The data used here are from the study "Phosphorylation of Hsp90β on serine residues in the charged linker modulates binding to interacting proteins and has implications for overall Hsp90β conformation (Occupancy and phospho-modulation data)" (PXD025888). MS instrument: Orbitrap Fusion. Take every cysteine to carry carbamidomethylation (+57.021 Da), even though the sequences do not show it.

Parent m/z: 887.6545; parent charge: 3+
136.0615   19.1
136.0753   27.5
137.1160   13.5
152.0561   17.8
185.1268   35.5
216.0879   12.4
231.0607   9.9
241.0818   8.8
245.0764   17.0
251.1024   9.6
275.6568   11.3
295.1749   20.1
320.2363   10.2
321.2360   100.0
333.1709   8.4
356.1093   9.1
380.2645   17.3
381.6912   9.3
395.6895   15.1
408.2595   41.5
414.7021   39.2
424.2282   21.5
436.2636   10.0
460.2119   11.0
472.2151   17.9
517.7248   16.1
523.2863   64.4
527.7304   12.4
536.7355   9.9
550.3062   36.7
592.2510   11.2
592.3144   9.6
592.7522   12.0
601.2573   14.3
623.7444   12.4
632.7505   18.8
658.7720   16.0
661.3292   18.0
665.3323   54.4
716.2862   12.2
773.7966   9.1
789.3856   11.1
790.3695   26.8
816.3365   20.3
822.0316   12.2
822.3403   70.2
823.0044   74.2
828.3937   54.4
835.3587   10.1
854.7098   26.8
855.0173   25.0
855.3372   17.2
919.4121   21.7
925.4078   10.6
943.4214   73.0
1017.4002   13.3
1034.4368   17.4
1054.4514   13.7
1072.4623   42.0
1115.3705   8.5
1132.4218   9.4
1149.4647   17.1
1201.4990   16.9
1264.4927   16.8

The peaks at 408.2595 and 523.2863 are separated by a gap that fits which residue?
Between the peaks lies a gap of 115.0268, matching aspartate (D), for which the residue mass is 115.0269.

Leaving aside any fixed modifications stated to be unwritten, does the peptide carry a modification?
Yes. Present: a heavy SILAC label on R1, phosphorylation on S5, phosphorylation on S6, a heavy SILAC label on K19 and a heavy SILAC label on R20.

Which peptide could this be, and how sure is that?
R(+10)QIDS(ph)S(ph)EEDDDEEDYDNDK(+8)R(+10)
Est. probability: 99%

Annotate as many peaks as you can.
136.0753: immonium Y, 185.1268: y_1, 231.0607: int DD, 245.0764: int ED, 275.6568: y_4^2+, 295.1749: b_2, 321.2360: y_2, 333.1709: y_5^2+, 380.2645: a_3, 408.2595: b_3, 414.7021: y_6^2+, 436.2636: y_3, 472.2151: y_7^2+, 523.2863: b_4, 527.7304: y_8-H2O^2+, 536.7355: y_8^2+, 550.3062: y_4, 592.2510: y_9-H2O^2+, 592.7522: y_9-H2O^2+ M+1, 601.2573: y_9^2+, 658.7720: y_10^2+, 665.3323: y_5, 716.2862: y_11^2+, 773.7966: y_12^2+, 828.3937: y_6, 925.4078: y_7-H2O, 943.4214: y_7, 1054.4514: y_8-H2O, 1072.4623: y_8, 1115.3705: b_8, 1132.4218: b_9-H3PO4, 1201.4990: y_9

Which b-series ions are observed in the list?
b2, b3, b4 and b8.